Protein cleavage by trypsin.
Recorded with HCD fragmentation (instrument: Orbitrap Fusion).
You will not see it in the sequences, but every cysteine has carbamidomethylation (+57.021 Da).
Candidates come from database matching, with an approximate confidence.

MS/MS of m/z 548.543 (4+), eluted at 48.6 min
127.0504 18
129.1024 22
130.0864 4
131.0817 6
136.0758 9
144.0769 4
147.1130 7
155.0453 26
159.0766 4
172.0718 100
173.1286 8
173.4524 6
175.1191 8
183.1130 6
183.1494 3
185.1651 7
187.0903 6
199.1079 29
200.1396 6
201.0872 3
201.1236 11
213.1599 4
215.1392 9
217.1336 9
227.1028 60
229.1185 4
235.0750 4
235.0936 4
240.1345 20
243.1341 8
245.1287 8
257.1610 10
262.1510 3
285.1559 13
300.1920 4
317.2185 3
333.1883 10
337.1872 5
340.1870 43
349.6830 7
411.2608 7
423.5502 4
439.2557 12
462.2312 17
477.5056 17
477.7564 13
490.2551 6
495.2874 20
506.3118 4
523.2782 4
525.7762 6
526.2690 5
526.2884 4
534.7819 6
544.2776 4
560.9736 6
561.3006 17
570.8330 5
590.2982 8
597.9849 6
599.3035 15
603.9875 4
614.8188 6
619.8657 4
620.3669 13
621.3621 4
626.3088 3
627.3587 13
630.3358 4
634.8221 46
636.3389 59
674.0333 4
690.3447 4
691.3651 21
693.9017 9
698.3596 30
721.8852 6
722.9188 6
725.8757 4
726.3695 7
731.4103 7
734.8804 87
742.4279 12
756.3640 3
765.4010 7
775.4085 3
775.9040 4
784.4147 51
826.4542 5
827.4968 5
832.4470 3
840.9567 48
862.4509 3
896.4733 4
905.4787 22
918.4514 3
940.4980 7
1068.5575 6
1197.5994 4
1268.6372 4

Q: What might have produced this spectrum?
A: GNLPELVSLAEQNKHVEASR (prob. 99%)

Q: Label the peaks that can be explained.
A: b2 (172.07); y13 2+ (734.88); PE internal (227.10); y17 3+ (636.34); y14 2+ (784.41); y15 2+ (840.96); y11 2+ (634.82); LPE internal (340.19); y6 (698.36); PE-CO internal (199.11); b2-NH3 (155.05); y16 2+ (905.48); y12 2+ (691.37); y17 4+ (477.51); y4 (462.23); y5 (561.30); y10 2+ (599.30); y17 4+ M+1 (477.76); b3 (285.16); PELV internal (439.26); SL internal (201.12); y3 (333.19); a3 (257.16); EL-CO internal (215.14); SL-CO internal (173.13); y1 (175.12); y10-H2O 2+ (590.30); EL internal (243.13); y6 2+ (349.68); y8 (940.50); LV-CO internal (185.17); y13-NH3 2+ (726.37); y13 3+ (490.26); AS-CO internal (131.08); y9 (1068.56); SL-H2O internal (183.11); y9-H2O 2+ (525.78); y9 2+ (534.78); y15 3+ (560.97); y7 (826.45); y9-NH3 2+ (526.27); y10 (1197.60); y16 3+ (603.99); AS internal (159.08); PELVS internal (526.29); y11 3+ (423.55); y14-NH3 2+ (775.90); y11 (1268.64); LVS internal (300.19); y18 3+ (674.03); a2 (144.08); y16-H2O 2+ (896.47); y14 3+ (523.28); VE internal (229.12); y13-H2O 2+ (725.88); LV internal (213.16); y11-NH3 2+ (626.31); y15-NH3 2+ (832.45); AE internal (201.09); y2 (262.15); y14-H2O 2+ (775.41)